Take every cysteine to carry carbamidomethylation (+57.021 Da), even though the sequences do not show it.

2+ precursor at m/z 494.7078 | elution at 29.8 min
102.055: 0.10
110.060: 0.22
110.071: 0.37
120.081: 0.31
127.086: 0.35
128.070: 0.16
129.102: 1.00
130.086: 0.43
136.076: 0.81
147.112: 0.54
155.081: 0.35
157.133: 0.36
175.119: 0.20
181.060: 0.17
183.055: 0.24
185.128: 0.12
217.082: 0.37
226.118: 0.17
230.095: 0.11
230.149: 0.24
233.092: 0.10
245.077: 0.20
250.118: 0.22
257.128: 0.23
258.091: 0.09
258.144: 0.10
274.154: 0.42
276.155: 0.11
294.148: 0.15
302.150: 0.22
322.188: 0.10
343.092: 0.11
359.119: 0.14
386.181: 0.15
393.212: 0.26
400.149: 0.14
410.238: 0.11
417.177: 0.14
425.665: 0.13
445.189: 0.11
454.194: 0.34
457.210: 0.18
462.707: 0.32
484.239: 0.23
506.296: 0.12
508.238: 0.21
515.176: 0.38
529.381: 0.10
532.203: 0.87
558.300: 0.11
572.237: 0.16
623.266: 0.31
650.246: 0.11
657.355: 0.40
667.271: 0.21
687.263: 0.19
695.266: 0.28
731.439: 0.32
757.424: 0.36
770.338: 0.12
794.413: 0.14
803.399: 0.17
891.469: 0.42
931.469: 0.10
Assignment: GPFDFDM[Dioxidation]K
Match confidence: good, 85%
Calculated monoisotopic mass: 987.4008 Da; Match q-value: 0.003
Assignments: [(129.102, "y1-H2O"), (147.112, "y1"), (130.086, "y1-NH3"), (274.154, "a3"), (127.086, "a2"), (155.081, "b2"), (120.081, "imm F"), (302.150, "b3"), (687.263, "y5"), (572.237, "y4"), (417.177, "b4")]

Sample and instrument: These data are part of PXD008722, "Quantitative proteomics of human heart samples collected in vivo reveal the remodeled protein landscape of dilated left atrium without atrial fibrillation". The sample was sourced from Homo sapiens. Conditions of this sample: material: right atrium biopsy; clinical group: mitral valve regurgitation; fraction: 4. Enzyme: trypsin. Spectra were acquired by HCD fragmentation; the instrument was Q Exactive.